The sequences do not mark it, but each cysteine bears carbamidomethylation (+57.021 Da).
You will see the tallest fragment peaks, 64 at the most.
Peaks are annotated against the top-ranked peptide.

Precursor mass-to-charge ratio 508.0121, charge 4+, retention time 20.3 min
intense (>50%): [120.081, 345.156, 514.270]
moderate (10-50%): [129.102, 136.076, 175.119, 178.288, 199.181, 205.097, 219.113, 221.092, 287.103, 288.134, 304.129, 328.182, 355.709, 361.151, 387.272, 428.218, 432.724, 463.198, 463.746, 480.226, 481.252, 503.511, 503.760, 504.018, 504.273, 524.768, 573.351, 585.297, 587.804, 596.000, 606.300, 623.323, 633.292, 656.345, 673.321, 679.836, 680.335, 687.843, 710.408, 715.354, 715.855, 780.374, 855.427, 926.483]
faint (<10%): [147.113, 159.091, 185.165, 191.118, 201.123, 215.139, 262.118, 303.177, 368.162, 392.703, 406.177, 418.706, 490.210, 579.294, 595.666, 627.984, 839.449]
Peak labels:
175.119 y1 +R
387.272 y3 +LV
573.351 y4 +W
710.408 y5 +H
355.709 y5^2
839.449 y6 +E
926.483 y7 +S
463.746 y7^2
514.270 y8^2 +T
587.804 y9^2 +F
623.323 y10^2 +A
687.843 y11^2 +E
585.297 y14^3 +HLE
328.182 b5^2
392.703 b6^2 +E
428.218 b7^2 +A
579.294 y9-NH3^2
503.511 precursor-H2O^4
503.760 precursor-NH3^4
191.118 internal AF-CO
219.113 internal AF
120.081 immonium F
159.091 immonium W
Putative peptide: FKHLEEAFTSEHWLVR
Estimated probability: 99%
Mods: none
Precursor error: -1.2 ppm
Matched intensity: 41%
Protein: Dolichyl-diphosphooligosaccharide--protein glycosyltransferase subunit STT3B (Stt3b, Q3TDQ1)
Protein positions: 750-765
Organism: Mus musculus
Observed mass: 2028.019 Da

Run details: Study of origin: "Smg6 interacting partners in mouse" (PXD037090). Species of origin: Mus musculus. Cleaved with trypsin. The measurements used LTQ Orbitrap Elite as the mass spectrometer and HCD for fragmentation.